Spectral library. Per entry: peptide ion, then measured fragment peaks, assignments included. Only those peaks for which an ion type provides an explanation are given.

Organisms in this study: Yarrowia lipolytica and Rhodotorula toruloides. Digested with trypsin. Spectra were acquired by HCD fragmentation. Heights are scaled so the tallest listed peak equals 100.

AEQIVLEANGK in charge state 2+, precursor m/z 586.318
MZ 129.102 INT 2 "y1-H2O"
MZ 130.086 INT 1 "y1-NH3"
MZ 147.112 INT 2 "y1"
MZ 173.092 INT 26 "a2"
MZ 185.164 INT 2 "internal-IV-CO"
MZ 186.123 INT 1 "y2-H2O"
MZ 201.087 INT 31 "b2"
MZ 204.134 INT 7 "y2"
MZ 213.159 INT 4 "internal-IV"
MZ 214.155 INT 10 "internal-QI-CO"
MZ 225.124 INT 1 "internal-LE-H2O"
MZ 240.098 INT 4 "internal-EQ-H2O"
MZ 242.150 INT 5 "internal-QI"
MZ 243.134 INT 2 "internal-LE"
MZ 258.108 INT 5 "internal-EQ"
MZ 301.150 INT 5 "a3"
MZ 311.134 INT 3 "b3-H2O"
MZ 314.171 INT 2 "internal-LEA"
MZ 316.173 INT 1 "y6++"
MZ 318.177 INT 12 "y3"
MZ 324.191 INT 5 "internal-VLE-H2O"
MZ 329.145 INT 66 "b3"
MZ 341.217 INT 3 "internal-QIV"
MZ 342.204 INT 1 "internal-VLE"
MZ 353.182 INT 4 "internal-EQI-H2O"
MZ 365.707 INT 3 "y7++"
MZ 371.195 INT 3 "internal-EQI"
MZ 372.187 INT 4 "y4-NH3"
MZ 389.214 INT 24 "y4"
MZ 413.241 INT 2 "y8-H2O++"
MZ 414.234 INT 5 "a4"
MZ 428.213 INT 4 "internal-LEAN"
MZ 442.229 INT 24 "b4"
MZ 477.274 INT 42 "y9-H2O++"
MZ 486.279 INT 4 "y9++"
MZ 500.246 INT 4 "y5-H2O"
MZ 501.230 INT 2 "y5-NH3"
MZ 513.303 INT 3 "a5"
MZ 518.257 INT 33 "y5"
MZ 523.290 INT 1 "b5-H2O"
MZ 524.274 INT 1 "b5-NH3"
MZ 541.297 INT 9 "b5"
MZ 542.286 INT 1 "y10-NH3++"
MZ 613.329 INT 2 "y6-H2O"
MZ 614.314 INT 4 "y6-NH3"
MZ 631.340 INT 72 "y6"
MZ 654.378 INT 4 "b6"
MZ 712.397 INT 3 "y7-H2O"
MZ 713.382 INT 4 "y7-NH3"
MZ 730.408 INT 100 "y7"
MZ 783.422 INT 1 "b7"
MZ 826.470 INT 2 "y8-NH3"
MZ 843.491 INT 59 "y8"
MZ 954.523 INT 15 "y9-NH3"
MZ 971.548 INT 24 "y9"
MZ 1082.590 INT 1 "y10-H2O"
Probability correct: 99%